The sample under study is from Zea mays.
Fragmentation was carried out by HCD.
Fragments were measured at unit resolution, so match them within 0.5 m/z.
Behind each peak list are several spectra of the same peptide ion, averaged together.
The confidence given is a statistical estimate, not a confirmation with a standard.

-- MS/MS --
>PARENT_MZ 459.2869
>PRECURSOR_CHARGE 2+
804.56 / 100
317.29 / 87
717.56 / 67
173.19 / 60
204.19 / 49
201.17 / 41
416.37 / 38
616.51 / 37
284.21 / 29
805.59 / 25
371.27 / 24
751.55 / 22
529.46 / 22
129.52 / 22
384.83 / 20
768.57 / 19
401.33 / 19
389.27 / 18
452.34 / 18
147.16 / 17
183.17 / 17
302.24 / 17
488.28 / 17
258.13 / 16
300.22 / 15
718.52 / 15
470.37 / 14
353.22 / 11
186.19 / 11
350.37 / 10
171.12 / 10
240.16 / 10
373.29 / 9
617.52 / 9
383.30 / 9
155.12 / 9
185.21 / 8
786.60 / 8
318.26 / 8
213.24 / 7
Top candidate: ISTSLVLGK - 0.99
Modifications: none | Elemental formula: C41H76N10O13 | Share of listed intensity explained: 72% | Residues whose order the peaks leave open: none
Interpreted peaks:
y1+: 147.16
y2+: 204.19
y3+: 317.29
y4+: 416.37
y5+: 529.46
y6+: 616.51
y7+: 717.56
y8+: 804.56
b2+: 201.17
b3+: 302.24
b4+: 389.27
y2-H2O+: 186.19
y3-NH3+: 300.22
b2-H2O+: 183.17
b3-H2O+: 284.21
b4-H2O+: 371.27
a2+: 173.19
y6+ isotope: 617.52
y7+ isotope: 718.52
y8+ isotope: 805.59